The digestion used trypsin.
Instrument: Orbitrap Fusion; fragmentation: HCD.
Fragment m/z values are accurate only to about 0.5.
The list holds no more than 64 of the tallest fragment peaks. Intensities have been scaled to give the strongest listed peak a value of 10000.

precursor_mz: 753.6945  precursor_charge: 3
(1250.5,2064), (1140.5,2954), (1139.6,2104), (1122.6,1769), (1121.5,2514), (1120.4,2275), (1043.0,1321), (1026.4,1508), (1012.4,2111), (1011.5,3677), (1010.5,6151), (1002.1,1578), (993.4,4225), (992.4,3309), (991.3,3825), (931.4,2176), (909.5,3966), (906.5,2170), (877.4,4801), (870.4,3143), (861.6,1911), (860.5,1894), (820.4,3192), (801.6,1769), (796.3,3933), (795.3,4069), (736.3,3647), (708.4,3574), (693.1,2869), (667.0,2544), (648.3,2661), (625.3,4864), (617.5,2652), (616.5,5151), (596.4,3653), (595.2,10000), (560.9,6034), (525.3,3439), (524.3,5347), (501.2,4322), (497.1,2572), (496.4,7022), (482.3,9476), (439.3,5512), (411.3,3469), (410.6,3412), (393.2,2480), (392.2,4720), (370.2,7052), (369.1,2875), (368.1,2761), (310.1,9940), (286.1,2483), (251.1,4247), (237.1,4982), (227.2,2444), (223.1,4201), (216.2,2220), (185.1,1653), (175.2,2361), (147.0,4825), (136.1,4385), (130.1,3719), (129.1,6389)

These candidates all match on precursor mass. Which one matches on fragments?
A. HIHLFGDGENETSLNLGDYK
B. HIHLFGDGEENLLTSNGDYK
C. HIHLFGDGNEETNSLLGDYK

Choice C, HIHLFGDGNEETNSLLGDYK. Matching b and y ions: 18 for A, 14 for B and 21 for C.

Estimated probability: 99%
Marked peaks:
129.1 → y1-H2O
136.1 → imm(Y)
147.0 → y1
223.1 → a2
251.1 → b2
310.1 → y2
410.6 → b7++
439.3 → b8++
482.3 → y4
496.4 → b9++
501.2 → b4
560.9 → b10++
595.2 → y5
596.4 → y5 isotope
625.3 → b11++
648.3 → b5
667.0 → b12-H2O++
708.4 → y6
795.3 → y7
820.4 → b7
877.4 → b8
909.5 → y8
991.3 → b9
1010.5 → y9
1011.5 → y9 isotope
1120.4 → b10
1121.5 → y10-H2O
1122.6 → y10-H2O isotope
1139.6 → y10
1250.5 → y11-H2O